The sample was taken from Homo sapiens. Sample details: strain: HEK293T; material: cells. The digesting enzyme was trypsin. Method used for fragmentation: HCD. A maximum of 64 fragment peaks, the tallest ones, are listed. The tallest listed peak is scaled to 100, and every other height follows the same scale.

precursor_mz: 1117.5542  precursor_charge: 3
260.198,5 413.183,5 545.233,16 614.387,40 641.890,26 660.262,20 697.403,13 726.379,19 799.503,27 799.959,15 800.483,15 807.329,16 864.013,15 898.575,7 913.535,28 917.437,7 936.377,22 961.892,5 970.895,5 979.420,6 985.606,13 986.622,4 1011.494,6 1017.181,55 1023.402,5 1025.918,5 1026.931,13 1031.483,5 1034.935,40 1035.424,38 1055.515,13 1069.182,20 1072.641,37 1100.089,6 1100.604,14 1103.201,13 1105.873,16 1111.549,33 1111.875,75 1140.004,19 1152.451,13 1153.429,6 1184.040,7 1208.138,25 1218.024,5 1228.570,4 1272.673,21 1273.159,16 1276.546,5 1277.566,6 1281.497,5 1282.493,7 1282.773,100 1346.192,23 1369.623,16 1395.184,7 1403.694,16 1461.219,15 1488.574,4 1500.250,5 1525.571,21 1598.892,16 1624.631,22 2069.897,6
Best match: WDKDDFESEEEDVKSTQPISSVGKPASVIK
Confidence in the match: 98%
Other possibilities: none in contention
Modified residues: none
Molecular formula: C146H228N36O54
Monoisotopic mass: 3349.6202 Da
Share of listed intensity explained: 78%
Protein match: E3 ubiquitin-protein ligase RBBP6 (RBBP6, Q7Z6E9)
Measured neutral mass: 3349.641 Da
Order taken from the database: E11-D12, S15-T16, P18-I19, G23-K24, P25-V28, I29-K30
Peaks accounted for: 260.198 -> y2, 614.387 -> y6, 799.503 -> y8, 898.575 -> y9, 985.606 -> y10, 1072.641 -> y11, 1282.773 -> y13, 641.890 -> y13²⁺, 1598.892 -> y16, 799.959 -> y16²⁺, 864.013 -> y17²⁺, 913.535 -> y18²⁺, 1100.089 -> y21²⁺, 1208.138 -> y23²⁺, 1272.673 -> y24²⁺, 1346.192 -> y25²⁺, 1403.694 -> y26²⁺, 1461.219 -> y27²⁺, 1017.181 -> y28³⁺, 1055.515 -> y29³⁺, 545.233 -> b4, 660.262 -> b5, 807.329 -> b6, 936.377 -> b7, 1023.402 -> b8, 1152.451 -> b9, 1281.497 -> b10, 1525.571 -> b12, 1624.631 -> b13, 970.895 -> b16²⁺, 1034.935 -> b17²⁺, 1140.004 -> b19²⁺, 1276.546 -> b22²⁺, 697.403 -> y14-NH3²⁺, 1395.184 -> y26-NH3²⁺, 413.183 -> b3-NH3, 961.892 -> b16-H2O²⁺, 1025.918 -> b17-H2O²⁺, 1218.024 -> b21-H2O²⁺, 1111.549 -> parent-H2O³⁺, 1111.875 -> parent-NH3³⁺, 1282.493 -> b10 M+1